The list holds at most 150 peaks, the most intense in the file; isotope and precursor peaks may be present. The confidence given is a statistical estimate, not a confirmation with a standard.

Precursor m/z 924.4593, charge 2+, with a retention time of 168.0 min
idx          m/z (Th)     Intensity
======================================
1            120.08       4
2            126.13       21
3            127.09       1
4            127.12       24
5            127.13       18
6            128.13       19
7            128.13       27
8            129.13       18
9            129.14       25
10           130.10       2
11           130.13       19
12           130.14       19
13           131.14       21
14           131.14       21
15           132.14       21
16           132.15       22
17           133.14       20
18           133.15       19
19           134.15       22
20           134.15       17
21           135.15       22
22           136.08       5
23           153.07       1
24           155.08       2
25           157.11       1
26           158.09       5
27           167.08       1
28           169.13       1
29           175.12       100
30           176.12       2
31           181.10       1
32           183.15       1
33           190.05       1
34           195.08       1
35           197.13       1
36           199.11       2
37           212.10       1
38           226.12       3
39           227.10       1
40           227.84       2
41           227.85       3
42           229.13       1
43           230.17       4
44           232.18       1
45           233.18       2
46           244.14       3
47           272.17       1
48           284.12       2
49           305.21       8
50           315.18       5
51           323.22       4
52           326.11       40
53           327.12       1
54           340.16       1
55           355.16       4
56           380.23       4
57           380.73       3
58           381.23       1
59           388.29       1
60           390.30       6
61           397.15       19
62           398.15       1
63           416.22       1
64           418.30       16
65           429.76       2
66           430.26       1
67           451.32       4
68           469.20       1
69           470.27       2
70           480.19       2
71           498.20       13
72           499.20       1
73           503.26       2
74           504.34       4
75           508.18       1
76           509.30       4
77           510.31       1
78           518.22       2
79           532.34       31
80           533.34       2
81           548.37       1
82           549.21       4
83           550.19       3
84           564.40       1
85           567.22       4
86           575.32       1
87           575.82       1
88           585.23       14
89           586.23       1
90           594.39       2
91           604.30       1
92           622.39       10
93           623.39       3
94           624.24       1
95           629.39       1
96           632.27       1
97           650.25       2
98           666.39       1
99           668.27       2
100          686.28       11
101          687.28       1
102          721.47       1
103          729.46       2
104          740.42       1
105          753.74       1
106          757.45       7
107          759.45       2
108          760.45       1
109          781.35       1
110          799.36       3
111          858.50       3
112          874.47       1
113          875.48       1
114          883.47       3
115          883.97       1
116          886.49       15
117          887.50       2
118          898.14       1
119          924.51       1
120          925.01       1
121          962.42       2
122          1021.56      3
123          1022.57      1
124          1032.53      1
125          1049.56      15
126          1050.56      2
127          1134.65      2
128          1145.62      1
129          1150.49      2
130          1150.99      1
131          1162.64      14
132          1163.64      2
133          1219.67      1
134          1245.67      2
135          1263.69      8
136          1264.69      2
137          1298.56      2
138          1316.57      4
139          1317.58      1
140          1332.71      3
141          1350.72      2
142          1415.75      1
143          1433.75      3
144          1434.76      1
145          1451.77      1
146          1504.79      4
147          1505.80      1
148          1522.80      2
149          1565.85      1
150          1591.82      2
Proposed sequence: (tmtpro)-LNPQEYLTSTAC(triox)R
Confidence: 0.90
Molecular formula: C71[13C]7H127N19[15N]2O28S
Precursor error: -0.8 ppm
Explained intensity: 86%
Order not shown by the fragments: none
Ions assigned:
ion	m/z
y1	175.12
y2	326.11
b2	532.34
reporter ion	128.13
reporter ion	129.14
reporter ion	127.12
reporter ion	132.15
reporter ion	135.15
reporter ion	134.15
reporter ion	126.13
reporter ion	131.14
reporter ion	131.14
reporter ion	132.14
reporter ion	133.14
reporter ion	130.13
reporter ion	130.14
y3	397.15
reporter ion	128.13
reporter ion	133.15
reporter ion	127.13
reporter ion	129.13
reporter ion	134.15
b1	418.30
b6	1049.56
b5	886.49
y5	585.23
b7	1162.64
y4	498.20
y6	686.28
b8	1263.69
intact tag	305.21
b4	757.45
a1	390.30
imm(Y)	136.08
y1-NH3	158.09
b11-H2O	1504.79
y11	1316.57
y5-H2O	567.22
internal-PQE	355.16
a2	504.34
b10-H2O	1433.75
a5	858.50
a6	1021.56
y7	799.36
internal-PQ	226.12
b9-H2O	1332.71
b6 M+1	1050.56
b11	1522.80
b7 M+1	1163.64
b8-H2O	1245.67
y1 M+1	176.12
a4	729.46
internal-PQEY	518.22
y4-H2O	480.19
y8	962.42
b2 M+1	533.34
b8 M+1	1264.69
b9	1350.72
b5 M+1	887.50
y6-H2O	668.27
a7	1134.65
y11-H2O	1298.56
b6-NH3	1032.53
y2 M+1	327.12
b3	629.39
y7-H2O	781.35
y1-H2O	157.11
y4 M+1	499.20
b10	1451.77
y6 M+1	687.28
internal-NP	212.10
internal-NPQE	469.20
b10-H2O M+1	1434.76
a6 M+1	1022.57
b4-NH3	740.42
b7-NH3	1145.62
y5 M+1	586.23
b11-H2O M+1	1505.80
internal-NPQ	340.16
y11 M+1	1317.58
y3 M+1	398.15

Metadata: Sample: Homo sapiens. Experimental condition: method: TMTpro 18-plex, Orbitrap HCD MS2. Proteins were digested with trypsin. Peptide fragmentation: HCD.